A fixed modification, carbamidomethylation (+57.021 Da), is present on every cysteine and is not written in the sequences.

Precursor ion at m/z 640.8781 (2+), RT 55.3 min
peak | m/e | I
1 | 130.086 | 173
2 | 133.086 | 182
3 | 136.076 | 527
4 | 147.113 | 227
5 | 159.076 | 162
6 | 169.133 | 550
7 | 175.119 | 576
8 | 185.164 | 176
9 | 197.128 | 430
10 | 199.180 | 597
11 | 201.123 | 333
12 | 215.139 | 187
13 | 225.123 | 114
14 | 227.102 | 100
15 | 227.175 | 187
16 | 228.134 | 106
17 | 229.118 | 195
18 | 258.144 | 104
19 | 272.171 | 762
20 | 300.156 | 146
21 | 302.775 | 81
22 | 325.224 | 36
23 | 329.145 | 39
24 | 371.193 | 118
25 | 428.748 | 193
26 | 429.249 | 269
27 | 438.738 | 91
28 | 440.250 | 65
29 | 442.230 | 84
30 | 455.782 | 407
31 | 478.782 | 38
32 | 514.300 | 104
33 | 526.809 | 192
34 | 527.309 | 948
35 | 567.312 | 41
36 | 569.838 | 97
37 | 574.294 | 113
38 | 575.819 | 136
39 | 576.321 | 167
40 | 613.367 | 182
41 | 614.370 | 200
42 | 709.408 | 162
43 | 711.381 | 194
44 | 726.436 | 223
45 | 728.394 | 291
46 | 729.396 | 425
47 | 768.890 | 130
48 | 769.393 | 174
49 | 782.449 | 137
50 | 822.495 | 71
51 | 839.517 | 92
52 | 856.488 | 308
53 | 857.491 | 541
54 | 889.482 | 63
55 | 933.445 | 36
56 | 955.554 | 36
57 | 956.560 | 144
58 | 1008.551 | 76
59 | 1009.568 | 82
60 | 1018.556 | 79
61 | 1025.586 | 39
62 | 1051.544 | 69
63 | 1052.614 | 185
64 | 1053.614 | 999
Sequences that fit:
#1 AALDALGAIGRPR - 99%
Calculated mass: 1279.7361 Da; Neutral mass: 1279.742 Da; Order taken from the database: G7-R11
Identified fragments: y2+ (272.171) | y1+ (175.119) | y9++ (455.782) | y7+ (726.436) | y7-NH3+ (709.408) | b4+ (371.193) | y11++ (569.838) | y8+ (839.517) | b5+ (442.230) | b11+ (1009.568) | y10-NH3+ (1008.551) | y8-NH3+ (822.495) | y10+ (1025.586)

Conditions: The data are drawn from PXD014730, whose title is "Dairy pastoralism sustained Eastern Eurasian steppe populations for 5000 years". Experimental condition: organism: Homo sapiens (ancient); material: dental calculus; extract: demineralized, SP3 protein extraction. The protein sample was treated with trypsin for digestion. What were the spectra measured on? Q Exactive.